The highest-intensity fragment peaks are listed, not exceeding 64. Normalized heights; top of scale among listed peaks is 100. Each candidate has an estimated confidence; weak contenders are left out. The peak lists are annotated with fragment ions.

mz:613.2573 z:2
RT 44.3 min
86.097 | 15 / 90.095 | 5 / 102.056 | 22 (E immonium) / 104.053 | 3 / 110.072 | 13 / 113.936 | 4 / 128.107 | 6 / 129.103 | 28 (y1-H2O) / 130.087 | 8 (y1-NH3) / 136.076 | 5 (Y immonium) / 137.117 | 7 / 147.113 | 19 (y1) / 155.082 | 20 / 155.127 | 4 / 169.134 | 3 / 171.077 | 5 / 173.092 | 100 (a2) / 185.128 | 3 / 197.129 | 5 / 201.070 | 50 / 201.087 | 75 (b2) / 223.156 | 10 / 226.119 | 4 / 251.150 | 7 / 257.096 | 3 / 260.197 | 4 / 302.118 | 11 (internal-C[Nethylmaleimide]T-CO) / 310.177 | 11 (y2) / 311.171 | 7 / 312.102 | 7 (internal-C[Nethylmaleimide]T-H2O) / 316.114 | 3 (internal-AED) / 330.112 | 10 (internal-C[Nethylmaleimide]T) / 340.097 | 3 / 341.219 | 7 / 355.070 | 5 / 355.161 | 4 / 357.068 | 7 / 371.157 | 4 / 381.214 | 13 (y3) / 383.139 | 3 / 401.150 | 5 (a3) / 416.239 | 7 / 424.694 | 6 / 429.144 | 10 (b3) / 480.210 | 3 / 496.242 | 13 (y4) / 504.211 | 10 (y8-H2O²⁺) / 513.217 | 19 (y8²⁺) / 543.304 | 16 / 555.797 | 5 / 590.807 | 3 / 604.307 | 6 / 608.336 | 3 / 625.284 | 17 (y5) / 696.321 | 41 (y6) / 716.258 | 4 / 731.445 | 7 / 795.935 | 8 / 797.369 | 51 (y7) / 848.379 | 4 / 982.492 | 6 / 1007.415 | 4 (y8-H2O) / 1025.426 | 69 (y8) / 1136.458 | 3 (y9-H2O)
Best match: AEC[Nethylmaleimide]TAEDAYK
How sure: almost certain
Modified residues: N-ethylmaleimide on C3; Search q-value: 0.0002; Organism: Drosophila melanogaster; Neutral mass: 1224.500 Da

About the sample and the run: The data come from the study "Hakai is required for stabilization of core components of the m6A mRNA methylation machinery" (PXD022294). Origin (species): Drosophila melanogaster. The sample: strain: S2R+; material: cells; silac mix: Hakai knockdown (heavy) vs lacZ control knockdown (light), forward. Digestion: trypsin. How were the spectra acquired? On Q Exactive Plus, using HCD.